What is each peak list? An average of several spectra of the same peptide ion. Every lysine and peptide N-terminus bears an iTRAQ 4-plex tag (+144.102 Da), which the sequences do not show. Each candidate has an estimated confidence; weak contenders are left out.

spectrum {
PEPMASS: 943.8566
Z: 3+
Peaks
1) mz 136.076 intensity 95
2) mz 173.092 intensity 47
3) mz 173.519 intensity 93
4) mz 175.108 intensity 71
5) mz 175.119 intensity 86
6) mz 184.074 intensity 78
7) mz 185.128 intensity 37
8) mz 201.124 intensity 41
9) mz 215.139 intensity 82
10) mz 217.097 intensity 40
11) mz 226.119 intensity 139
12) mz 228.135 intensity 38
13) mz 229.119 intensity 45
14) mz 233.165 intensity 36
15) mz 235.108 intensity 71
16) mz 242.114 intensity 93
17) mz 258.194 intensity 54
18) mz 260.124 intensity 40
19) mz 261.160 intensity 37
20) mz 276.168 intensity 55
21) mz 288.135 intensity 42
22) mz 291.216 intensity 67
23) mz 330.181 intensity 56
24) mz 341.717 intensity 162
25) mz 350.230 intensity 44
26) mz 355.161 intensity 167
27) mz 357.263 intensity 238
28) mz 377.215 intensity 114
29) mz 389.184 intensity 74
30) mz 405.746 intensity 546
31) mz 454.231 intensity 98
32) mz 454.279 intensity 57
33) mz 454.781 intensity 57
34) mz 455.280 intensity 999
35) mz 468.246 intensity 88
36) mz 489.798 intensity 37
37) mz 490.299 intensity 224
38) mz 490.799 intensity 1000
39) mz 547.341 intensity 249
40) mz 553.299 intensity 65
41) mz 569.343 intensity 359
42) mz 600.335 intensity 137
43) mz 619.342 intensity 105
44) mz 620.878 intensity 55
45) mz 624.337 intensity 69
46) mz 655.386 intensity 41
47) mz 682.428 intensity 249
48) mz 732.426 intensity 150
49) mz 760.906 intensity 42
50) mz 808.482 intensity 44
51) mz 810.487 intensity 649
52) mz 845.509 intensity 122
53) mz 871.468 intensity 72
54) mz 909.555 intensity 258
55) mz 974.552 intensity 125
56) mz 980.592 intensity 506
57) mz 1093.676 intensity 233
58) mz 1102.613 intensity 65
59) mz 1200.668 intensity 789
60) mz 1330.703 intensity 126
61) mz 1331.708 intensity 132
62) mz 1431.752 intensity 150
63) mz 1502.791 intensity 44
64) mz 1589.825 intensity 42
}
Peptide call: LVPDIQVALFSATMPQEILELTTR
Conf.: 99%
Monoisotopic mass: 2828.5480 Da
Residues the ladder does not order: P3-D4
Annotation: y1 at 175.119, y2 at 276.168, y3 at 377.215, y4 at 490.299, y5 at 619.342, y6 at 732.426, y7 at 845.509, y8 at 974.552, y9 at 1102.613, y10++ at 600.335, y11 at 1330.703, y12 at 1431.752, y13 at 1502.791, y14 at 1589.825, b1 at 258.194, b2 at 357.263, b4 at 569.343, b5 at 682.428, b6 at 810.487, b7 at 909.555, b8 at 980.592, b9 at 1093.676, internal-AT at 173.092, internal-AL at 185.128, internal-DI-CO at 201.124, internal-LT at 215.139, internal-FS-H2O at 217.097, internal-PQ at 226.119, internal-QV at 228.135, internal-DI at 229.119, internal-LF-CO at 233.165, internal-FS at 235.108, internal-SAT-H2O at 242.114, internal-SAT at 260.124, internal-LF at 261.160, internal-PQE at 355.161, internal-PDIQ at 454.231, internal-PQEI at 468.246, internal-PDIQV at 553.299, internal-PDIQVA at 624.337, y11 iso1 at 1331.708

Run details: Source organism: Plasmodium falciparum. Ion dissociation was performed by HCD.